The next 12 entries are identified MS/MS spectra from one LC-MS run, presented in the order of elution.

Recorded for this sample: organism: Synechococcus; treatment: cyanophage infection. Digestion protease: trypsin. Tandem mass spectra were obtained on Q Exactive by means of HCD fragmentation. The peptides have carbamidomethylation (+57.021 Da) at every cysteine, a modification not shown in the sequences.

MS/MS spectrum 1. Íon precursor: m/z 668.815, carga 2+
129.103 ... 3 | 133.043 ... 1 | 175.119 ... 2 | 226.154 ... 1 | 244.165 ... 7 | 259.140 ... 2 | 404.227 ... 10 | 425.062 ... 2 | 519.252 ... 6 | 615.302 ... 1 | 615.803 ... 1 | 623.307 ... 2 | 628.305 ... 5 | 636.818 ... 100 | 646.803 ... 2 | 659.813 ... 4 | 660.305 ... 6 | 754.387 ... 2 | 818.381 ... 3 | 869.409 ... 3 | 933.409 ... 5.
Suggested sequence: RVQTAM[+15.9949]DDGATR - 90%
Molecular formula: C51H89N19O21S | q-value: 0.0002 | Residues the ladder does not order: R1-D7, G9-T11
Marked peaks: 175.119 y1, 259.140 y2-17, 404.227 y4, 519.252 y5, 636.818 precursor-64(2+), 659.813 precursor-18(2+), 660.305 precursor-17(2+), 754.387 b7-64, 818.381 b7, 869.409 b8-64, 933.409 b8

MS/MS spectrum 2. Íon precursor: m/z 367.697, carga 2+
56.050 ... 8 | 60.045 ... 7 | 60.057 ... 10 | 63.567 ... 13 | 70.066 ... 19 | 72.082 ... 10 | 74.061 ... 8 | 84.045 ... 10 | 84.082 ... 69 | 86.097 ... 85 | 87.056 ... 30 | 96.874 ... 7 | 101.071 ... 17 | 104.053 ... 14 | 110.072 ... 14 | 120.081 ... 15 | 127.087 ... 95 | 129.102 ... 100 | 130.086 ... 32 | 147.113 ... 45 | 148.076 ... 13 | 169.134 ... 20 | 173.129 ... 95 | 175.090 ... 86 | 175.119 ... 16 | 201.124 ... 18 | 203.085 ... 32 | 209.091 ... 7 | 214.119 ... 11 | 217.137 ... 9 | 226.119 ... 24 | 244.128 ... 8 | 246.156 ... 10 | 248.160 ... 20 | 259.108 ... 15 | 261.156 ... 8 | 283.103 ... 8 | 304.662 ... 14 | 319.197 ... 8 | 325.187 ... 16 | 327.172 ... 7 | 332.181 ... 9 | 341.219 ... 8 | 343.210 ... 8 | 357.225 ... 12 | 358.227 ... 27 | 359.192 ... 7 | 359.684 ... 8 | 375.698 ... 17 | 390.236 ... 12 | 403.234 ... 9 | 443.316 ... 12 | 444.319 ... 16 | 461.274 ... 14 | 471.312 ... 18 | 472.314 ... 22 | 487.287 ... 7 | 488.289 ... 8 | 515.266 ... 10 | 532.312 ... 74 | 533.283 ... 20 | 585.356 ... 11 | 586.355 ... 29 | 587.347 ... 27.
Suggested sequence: AMAAAATK - 99%
Molecular formula: C30H55N9O10S | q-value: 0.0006 | Residues the ladder does not order: none
Marked peaks: 74.061 immonium T, 84.082 immonium K-17, 104.053 immonium M, 129.102 y1-18, 130.086 y1-17, 147.113 y1, 175.090 a2, 203.085 b2, 214.119 int AAA, 226.119 int AAT-18, 244.128 int AAT, 248.160 y2, 319.197 y3, 332.181 y7(2+), 390.236 y4, 461.274 y5, 532.312 y6

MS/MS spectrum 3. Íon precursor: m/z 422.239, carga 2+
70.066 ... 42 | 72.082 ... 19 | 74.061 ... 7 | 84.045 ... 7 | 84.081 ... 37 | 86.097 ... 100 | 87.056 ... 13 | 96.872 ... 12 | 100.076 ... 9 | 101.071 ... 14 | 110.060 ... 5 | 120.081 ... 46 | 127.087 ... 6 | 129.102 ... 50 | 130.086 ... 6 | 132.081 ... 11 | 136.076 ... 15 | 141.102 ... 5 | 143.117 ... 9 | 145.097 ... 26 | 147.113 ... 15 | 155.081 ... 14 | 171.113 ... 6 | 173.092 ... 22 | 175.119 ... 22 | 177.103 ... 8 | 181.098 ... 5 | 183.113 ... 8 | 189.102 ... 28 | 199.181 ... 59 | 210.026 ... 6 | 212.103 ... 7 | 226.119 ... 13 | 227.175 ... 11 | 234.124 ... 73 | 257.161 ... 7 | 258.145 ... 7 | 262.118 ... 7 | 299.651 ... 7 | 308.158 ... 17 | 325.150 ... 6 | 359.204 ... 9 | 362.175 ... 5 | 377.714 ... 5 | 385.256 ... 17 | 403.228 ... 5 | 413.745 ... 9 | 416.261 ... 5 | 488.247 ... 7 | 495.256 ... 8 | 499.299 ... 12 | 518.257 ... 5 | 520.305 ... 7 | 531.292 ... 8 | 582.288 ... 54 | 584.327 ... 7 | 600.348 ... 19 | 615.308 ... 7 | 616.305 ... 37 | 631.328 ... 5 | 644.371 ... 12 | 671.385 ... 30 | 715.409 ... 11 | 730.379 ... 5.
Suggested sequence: QALDQIR - 90%
Molecular formula: C35H62N12O12 | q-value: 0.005 | Residues the ladder does not order: Q5-I6
Marked peaks: 84.045 immonium Q-17, 86.097 immonium L/I, 101.071 a1, 175.119 y1, 416.261 y3, 531.292 y4, 644.371 y5, 715.409 y6

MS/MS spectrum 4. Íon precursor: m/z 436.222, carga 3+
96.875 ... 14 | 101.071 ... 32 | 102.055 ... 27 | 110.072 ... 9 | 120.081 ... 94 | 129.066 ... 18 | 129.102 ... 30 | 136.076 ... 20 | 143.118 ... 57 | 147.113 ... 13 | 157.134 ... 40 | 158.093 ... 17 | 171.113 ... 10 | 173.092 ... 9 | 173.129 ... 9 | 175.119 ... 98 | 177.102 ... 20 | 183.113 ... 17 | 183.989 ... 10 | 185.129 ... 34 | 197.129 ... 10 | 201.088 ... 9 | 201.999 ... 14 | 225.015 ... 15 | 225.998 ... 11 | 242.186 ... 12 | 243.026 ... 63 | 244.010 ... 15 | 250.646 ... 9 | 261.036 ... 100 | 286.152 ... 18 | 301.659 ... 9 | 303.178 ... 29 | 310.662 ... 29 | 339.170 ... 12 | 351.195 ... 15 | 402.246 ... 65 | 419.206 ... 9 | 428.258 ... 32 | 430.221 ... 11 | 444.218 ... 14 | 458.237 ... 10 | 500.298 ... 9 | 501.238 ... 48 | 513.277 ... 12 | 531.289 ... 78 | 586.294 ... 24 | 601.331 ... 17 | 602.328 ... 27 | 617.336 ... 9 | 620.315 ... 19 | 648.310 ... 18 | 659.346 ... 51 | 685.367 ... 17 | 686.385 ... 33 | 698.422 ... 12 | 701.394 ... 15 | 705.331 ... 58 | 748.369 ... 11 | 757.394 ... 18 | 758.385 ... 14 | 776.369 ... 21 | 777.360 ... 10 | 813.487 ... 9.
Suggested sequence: SRAEGFGAEVQR - 99%
Molecular formula: C54H87N19O19 | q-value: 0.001 | Residues the ladder does not order: S1-A3
Marked peaks: 101.071 immonium Q, 102.055 immonium E, 120.081 immonium F, 129.066 int GA, 158.093 b3(2+), 173.092 int AE-28, 175.119 y1, 201.088 int AE, 286.152 y2-17, 303.178 y2, 402.246 y3, 430.221 precursor-18(3+), 444.218 b4, 501.238 b5, 513.277 y4-18, 531.289 y4, 602.328 y5, 620.315 a6, 648.310 b6, 659.346 y6, 705.331 b7, 748.369 a8, 776.369 b8

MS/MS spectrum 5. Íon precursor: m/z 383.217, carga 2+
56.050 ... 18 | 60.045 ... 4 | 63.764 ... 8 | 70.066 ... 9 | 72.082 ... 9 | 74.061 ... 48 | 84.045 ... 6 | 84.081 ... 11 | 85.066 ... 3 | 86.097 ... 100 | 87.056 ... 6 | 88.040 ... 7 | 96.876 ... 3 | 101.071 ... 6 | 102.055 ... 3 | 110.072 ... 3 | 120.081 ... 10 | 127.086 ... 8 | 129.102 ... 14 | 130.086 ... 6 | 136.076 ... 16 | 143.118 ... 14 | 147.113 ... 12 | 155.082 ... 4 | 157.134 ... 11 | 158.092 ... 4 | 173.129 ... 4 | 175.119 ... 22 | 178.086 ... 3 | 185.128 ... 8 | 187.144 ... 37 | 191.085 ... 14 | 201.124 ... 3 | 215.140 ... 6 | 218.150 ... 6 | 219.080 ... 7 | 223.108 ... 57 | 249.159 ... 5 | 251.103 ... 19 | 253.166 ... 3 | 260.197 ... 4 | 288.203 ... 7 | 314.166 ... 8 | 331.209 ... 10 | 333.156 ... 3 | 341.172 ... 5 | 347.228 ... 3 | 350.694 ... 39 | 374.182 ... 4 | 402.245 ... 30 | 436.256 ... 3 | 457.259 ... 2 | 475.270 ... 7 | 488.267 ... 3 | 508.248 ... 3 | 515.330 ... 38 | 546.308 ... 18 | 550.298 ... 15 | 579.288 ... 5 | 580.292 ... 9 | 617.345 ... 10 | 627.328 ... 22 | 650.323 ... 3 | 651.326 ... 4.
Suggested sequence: SYIAGVR - 90%
Molecular formula: C34H56N10O10 | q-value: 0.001 | Residues the ladder does not order: S1-Y2, G5-V6
Marked peaks: 60.045 a1, 72.082 immonium V, 86.097 immonium L/I, 136.076 immonium Y, 158.092 y1-17, 175.119 y1, 223.108 a2, 251.103 b2, 331.209 y3, 402.245 y4, 515.330 y5

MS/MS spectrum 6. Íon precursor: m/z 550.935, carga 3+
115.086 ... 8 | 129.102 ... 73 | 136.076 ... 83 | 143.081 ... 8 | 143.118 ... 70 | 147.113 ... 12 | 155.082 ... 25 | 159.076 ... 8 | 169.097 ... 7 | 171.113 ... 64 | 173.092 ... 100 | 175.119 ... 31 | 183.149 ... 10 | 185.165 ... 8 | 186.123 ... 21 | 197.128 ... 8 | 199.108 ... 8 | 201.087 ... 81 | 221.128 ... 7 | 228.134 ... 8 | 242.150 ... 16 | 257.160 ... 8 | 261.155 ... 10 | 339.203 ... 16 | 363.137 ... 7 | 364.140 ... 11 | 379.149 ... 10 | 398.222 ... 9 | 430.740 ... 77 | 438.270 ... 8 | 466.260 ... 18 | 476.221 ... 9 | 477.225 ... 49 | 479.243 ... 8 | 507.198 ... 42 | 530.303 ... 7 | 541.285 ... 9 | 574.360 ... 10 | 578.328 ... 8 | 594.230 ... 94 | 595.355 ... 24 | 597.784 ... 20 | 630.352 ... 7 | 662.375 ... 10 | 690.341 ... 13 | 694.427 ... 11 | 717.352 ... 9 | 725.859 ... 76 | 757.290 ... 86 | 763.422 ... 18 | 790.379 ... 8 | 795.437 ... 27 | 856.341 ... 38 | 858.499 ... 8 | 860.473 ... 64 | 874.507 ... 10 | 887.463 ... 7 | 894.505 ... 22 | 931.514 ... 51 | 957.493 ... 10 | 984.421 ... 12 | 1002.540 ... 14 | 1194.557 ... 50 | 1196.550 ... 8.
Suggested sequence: AEAGKPLQVYSGCDR - 99%
Molecular formula: C69H111N21O24S | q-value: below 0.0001 | Residues the ladder does not order: G4-K5, P6-L7, G12-D14
Marked peaks: 136.076 immonium Y, 173.092 a2, 175.119 y1, 186.123 int GK, 201.087 b2, 228.134 int QV, 257.160 int AGK, 379.149 y6(2+), 398.222 b8(2+), 438.270 int PLQV, 507.198 y4, 594.230 y5, 597.784 y10(2+), 690.341 y12(2+), 717.352 y13-17(2+), 725.859 y13(2+), 757.290 y6, 790.379 y14(2+), 795.437 b8, 894.505 b9, 984.421 y8, 1194.557 y10
Likely interfering peptide: VAAPTTATELK, 2+, precursor 551.31. Ions: 147.113 y1, 171.113 b2, 242.150 b3, 339.203 b4, 662.375 y6, 763.422 y7, 860.473 y8, 931.514 y9, 1002.540 y10

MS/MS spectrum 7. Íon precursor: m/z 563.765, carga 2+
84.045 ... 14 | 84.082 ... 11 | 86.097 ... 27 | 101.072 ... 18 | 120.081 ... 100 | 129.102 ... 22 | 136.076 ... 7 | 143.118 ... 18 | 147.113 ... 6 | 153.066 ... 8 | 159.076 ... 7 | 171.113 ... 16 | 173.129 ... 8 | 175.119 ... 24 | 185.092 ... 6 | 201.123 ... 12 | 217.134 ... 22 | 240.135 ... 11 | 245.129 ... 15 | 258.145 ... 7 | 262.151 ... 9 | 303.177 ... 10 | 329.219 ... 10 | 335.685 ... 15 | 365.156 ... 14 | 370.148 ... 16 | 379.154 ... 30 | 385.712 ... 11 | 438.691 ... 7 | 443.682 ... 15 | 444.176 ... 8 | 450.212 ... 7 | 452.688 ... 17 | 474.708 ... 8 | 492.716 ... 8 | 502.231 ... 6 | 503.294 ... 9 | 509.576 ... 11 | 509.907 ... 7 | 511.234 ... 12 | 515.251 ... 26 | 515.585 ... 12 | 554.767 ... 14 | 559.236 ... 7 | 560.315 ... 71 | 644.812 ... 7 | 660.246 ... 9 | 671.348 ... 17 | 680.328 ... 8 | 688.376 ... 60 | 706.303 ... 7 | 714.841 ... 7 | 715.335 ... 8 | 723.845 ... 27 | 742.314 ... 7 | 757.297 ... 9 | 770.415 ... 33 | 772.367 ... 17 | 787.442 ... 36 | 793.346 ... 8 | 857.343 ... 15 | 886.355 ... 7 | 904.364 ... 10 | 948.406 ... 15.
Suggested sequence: GLVDYEGAM[+15.9949]R - 90%
Molecular formula: C47H75N13O17S | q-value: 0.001 | Residues the ladder does not order: G1-L2, Y5-E6, G7-M9
Marked peaks: 84.045 immonium E-18, 86.097 immonium L/I, 136.076 immonium Y, 143.118 a2, 171.113 b2, 175.119 y1, 450.212 y4, 554.767 precursor-18(2+), 742.314 y6, 793.346 y7-64, 857.343 y7

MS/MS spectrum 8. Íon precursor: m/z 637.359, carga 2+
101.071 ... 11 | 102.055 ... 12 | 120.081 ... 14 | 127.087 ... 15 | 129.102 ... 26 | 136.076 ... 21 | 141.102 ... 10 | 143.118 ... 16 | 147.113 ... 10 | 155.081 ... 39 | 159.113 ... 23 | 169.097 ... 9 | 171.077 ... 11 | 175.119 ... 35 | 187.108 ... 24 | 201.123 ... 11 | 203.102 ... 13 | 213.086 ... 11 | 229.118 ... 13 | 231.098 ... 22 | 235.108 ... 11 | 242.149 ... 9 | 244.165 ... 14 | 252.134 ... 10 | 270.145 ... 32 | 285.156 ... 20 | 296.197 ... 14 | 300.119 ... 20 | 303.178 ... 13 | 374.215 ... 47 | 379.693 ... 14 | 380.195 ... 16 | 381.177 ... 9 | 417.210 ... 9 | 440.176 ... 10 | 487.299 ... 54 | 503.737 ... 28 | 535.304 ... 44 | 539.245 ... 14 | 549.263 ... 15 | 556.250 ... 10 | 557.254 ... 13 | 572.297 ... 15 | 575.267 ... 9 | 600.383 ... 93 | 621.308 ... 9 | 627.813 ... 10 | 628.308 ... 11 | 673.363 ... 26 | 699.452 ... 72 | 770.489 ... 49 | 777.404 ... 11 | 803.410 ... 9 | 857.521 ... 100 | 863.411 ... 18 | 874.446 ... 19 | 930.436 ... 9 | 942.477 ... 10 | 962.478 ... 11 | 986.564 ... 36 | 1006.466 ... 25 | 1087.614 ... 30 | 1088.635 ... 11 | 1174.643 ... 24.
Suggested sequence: VSTESAVLLAQR - 99%
Molecular formula: C54H96N16O19 | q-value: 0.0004 | Residues the ladder does not order: none
Marked peaks: 101.071 immonium Q, 102.055 immonium E, 159.113 a2, 169.097 b2-18, 175.119 y1, 187.108 b2, 203.102 int TE-28, 213.086 int TE-18, 231.098 int TE, 270.145 b3-18, 303.178 y2, 374.215 y3, 487.299 y4, 535.304 y10-18(2+), 557.254 b6-18, 575.267 b6, 600.383 y5, 699.452 y6, 770.489 y7, 857.521 y8, 986.564 y9, 1087.614 y10, 1174.643 y11

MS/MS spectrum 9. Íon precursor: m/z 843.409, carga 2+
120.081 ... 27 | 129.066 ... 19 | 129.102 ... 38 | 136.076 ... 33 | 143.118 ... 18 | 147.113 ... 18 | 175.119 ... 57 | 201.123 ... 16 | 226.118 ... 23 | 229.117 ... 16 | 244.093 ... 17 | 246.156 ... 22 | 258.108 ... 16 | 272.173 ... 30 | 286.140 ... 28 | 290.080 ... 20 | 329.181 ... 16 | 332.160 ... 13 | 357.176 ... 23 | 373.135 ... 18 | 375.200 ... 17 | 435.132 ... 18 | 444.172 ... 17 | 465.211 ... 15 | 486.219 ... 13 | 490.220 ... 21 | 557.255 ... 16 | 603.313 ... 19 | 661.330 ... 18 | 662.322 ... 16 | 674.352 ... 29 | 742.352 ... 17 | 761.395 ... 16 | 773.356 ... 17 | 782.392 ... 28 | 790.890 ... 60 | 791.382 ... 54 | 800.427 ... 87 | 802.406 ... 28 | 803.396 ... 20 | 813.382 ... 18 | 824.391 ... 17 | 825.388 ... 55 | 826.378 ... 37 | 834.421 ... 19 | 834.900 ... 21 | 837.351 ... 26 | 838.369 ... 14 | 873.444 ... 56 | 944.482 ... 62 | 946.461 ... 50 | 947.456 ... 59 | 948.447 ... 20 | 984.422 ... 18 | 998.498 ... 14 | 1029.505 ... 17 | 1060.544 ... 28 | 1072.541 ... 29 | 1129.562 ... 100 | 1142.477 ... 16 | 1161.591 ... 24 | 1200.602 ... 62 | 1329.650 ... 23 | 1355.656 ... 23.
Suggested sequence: LDGAEAGQAAQALDEAR - 99%
Molecular formula: C68H112N22O28 | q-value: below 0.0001 | Residues the ladder does not order: L1-D2
Marked peaks: 175.119 y1, 201.123 a2, 229.117 b2, 244.093 int DGA, 246.156 y2, 258.108 int GAE, 286.140 b3, 329.181 a4, 357.176 b4, 373.135 int DGAE, 375.200 y3, 486.219 b5, 490.220 y4, 557.255 b6, 603.313 y5, 674.352 y6, 802.406 y7, 813.382 b9, 834.900 precursor-17(2+), 873.444 y8, 944.482 y9, 1072.541 y10, 1129.562 y11, 1200.602 y12, 1329.650 y13

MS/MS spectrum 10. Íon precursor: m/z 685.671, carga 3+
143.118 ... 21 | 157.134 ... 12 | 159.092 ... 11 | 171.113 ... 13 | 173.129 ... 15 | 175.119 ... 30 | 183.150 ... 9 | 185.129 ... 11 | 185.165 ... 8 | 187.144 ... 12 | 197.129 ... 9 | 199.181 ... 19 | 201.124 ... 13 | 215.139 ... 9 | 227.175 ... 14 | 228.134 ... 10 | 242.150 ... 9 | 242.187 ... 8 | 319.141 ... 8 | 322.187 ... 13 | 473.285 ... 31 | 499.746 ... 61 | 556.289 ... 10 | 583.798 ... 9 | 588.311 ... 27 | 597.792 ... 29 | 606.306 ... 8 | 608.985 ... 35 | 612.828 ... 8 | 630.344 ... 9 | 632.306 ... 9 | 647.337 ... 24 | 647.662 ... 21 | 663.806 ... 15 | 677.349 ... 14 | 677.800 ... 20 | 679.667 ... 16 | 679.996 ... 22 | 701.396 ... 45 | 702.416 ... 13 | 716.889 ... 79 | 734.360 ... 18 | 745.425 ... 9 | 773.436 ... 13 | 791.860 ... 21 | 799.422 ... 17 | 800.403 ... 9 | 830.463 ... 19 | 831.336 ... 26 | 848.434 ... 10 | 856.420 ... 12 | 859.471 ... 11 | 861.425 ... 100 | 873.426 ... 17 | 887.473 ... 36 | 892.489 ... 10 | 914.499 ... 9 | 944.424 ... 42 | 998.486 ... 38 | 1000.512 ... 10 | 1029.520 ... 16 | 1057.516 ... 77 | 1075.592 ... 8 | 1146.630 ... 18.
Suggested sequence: DDISRDEILHCLDQLRG - 99%
Molecular formula: C84H139N27O31S | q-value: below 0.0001 | Residues the ladder does not order: S4-D6, Q14-G17
Marked peaks: 173.129 int IS-28, 199.181 int IL-28, 201.124 int IS, 227.175 int IL, 242.150 int QL, 473.285 y4, 499.746 y8(2+), 556.289 y9(2+), 588.311 y5, 597.792 b10(2+), 608.985 y15(3+), 612.828 y10(2+), 677.349 y11(2+), 677.800 b11(2+), 679.667 precursor-18(3+), 679.996 precursor-17(3+), 701.396 y6, 734.360 b12(2+), 791.860 b13(2+), 831.336 b7, 856.420 y14(2+), 861.425 y7, 944.424 b8, 998.486 y8, 1029.520 a9, 1057.516 b9

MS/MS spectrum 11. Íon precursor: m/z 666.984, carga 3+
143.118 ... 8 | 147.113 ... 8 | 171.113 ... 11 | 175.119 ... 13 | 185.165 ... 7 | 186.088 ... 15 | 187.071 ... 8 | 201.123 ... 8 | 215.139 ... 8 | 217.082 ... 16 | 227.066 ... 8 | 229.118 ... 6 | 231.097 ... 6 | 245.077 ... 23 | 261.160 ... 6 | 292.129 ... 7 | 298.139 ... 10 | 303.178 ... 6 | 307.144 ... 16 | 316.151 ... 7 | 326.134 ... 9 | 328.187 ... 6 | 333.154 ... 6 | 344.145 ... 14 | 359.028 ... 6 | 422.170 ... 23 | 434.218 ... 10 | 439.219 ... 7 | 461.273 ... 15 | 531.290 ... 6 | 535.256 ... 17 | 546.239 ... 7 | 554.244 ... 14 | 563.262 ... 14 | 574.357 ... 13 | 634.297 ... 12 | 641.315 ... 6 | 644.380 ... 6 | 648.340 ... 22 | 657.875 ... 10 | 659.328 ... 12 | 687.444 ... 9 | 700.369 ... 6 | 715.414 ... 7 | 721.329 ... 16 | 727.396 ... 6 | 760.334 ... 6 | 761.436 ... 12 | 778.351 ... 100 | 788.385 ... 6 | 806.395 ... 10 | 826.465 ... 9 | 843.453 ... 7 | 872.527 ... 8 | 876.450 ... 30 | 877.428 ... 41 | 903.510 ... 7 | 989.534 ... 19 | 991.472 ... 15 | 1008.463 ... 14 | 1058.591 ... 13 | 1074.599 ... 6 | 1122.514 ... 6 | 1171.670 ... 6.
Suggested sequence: TDVTELFGQMVGSAEMQR - 99%
Molecular formula: C83H135N23O30S2 | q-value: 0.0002 | Residues the ladder does not order: T1-D2, T4-E5, G8-Q9
Marked peaks: 175.119 y1, 186.088 int GQ, 201.123 int VT, 217.082 b2, 231.097 int TE, 261.160 int LF, 298.139 b3-18, 303.178 y2, 316.151 b3, 333.154 int FGQ, 434.218 y3, 439.219 y8(2+), 546.239 b5, 563.262 y4, 634.297 y5, 641.315 b6-18, 659.328 b6, 721.329 y6, 760.334 y7-18, 778.351 y7, 788.385 b7-18, 806.395 b7, 877.428 y8, 991.472 b9, 1008.463 y9, 1122.514 b10

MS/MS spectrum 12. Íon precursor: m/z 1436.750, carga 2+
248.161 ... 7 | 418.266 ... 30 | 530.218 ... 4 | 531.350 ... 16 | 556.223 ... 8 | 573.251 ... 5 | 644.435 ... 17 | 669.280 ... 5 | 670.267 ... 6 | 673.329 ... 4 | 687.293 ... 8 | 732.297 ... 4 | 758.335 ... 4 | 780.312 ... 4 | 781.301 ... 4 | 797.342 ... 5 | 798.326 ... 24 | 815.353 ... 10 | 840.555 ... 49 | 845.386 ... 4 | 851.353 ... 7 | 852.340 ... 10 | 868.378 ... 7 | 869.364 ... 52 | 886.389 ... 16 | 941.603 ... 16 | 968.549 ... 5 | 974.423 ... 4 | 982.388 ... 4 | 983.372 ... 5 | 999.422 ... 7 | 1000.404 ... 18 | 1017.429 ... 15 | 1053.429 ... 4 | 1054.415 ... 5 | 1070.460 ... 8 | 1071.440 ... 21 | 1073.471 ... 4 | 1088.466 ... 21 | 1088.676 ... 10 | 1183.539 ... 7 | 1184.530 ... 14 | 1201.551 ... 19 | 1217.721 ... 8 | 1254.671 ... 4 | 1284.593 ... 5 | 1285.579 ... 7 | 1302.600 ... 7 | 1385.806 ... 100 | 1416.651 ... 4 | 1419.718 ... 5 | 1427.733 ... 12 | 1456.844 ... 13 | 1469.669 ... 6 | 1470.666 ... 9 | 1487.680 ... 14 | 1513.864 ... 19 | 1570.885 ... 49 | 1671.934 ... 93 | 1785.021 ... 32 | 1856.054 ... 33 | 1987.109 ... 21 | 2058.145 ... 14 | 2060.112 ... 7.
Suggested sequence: QVEDTNQAMAITGGAPAEFTPVLLGITK - 99%
Molecular formula: C126H206N32O42S | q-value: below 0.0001 | Residues the ladder does not order: Q1-T5, P16-A17, P21-V22, G25-I26, T27-K28
Marked peaks: 248.161 y2, 418.266 y4, 531.350 y5, 556.223 b5-17, 573.251 b5, 644.435 y6, 669.280 b6-18, 670.267 b6-17, 687.293 b6, 797.342 b7-18, 798.326 b7-17, 815.353 b7, 840.555 y8, 868.378 b8-18, 869.364 b8-17, 886.389 b8, 941.603 y9, 999.422 b9-18, 1000.404 b9-17, 1017.429 b9, 1070.460 b10-18, 1071.440 b10-17, 1088.466 b10, 1088.676 y10, 1183.539 b11-18, 1184.530 b11-17, 1201.551 b11, 1217.721 y11, 1284.593 b12-18, 1285.579 b12-17, 1302.600 b12, 1385.806 y13, 1416.651 b14, 1427.733 precursor-18(2+), 1456.844 y14, 1469.669 b15-18, 1470.666 b15-17, 1487.680 b15, 1513.864 y15, 1570.885 y16, 1671.934 y17, 1785.021 y18, 1856.054 y19, 1987.109 y20, 2058.145 y21